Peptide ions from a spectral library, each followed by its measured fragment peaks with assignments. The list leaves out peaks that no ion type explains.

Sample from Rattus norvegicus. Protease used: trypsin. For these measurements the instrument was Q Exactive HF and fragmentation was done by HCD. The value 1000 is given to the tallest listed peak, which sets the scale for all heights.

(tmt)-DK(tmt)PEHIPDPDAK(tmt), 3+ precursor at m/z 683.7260
{110.072, 104} imm(H), {211.144, 45} int(IP)
{213.086, 63} int(PD), {230.171, 422} intact tag
{317.203, 44} a1, {330.202, 125} y4++
{345.198, 80} b1, {376.276, 285} y1
{436.242, 60} y6++, {447.314, 274} y2
{464.780, 101} b4++, {533.309, 1000} b5++
{589.852, 663} b6++, {659.396, 666} y4
{674.361, 90} y10++, {674.859, 114} y10++ iso1
{675.358, 152} y10++ iso2, {695.892, 295} b8++
{774.420, 58} y5, {801.926, 42} b10++
{871.474, 606} y6, {1065.614, 92} b5
{1178.688, 50} b6
ID confidence: firm